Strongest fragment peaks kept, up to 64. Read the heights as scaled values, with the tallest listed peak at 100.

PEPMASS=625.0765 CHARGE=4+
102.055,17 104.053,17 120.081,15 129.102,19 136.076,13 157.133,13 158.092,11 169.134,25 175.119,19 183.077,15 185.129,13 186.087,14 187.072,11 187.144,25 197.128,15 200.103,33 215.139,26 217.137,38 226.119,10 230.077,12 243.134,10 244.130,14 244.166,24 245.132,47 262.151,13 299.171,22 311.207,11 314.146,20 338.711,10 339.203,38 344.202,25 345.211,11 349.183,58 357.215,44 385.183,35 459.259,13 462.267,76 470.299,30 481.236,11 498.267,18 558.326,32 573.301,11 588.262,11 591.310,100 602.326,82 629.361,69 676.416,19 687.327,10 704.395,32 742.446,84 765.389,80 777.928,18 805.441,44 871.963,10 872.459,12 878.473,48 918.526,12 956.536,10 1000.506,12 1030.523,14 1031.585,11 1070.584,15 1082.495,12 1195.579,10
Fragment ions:
ion	m/z
y1 +R	175.119
y2 +S	262.151
y3 +S	349.183
y4 +I	462.267
y5 +E	591.310
y6 +L	704.395
y7 +T	805.441
y8 +I	918.526
y14++	777.928
y16++ +GM	871.963
y19++ +AGE	1000.506
b2 +AQ	200.103
b3 +N	314.146
b4 +A	385.183
b5 +I	498.267
y1-NH3	158.092
y5-H2O	573.301
b2-NH3	183.077
b5-NH3	481.236
internal-NAI	299.171
immonium E	102.055
immonium M	104.053
y16++ isotope	872.459
Rank 1: AQNAIAGEGMGISHELITLEISSR
Match confidence: secure
Mods: none
Precursor mass error: +5.1 ppm
Explained intensity: 37%
From protein: Interferon-induced GTP-binding protein Mx1 (MX1, P20591)

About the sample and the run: The sample was obtained from Homo sapiens. Recorded for this sample: material: cell line; strain: KURAMOCHI. Protease: trypsin. Fragmentation | HCD.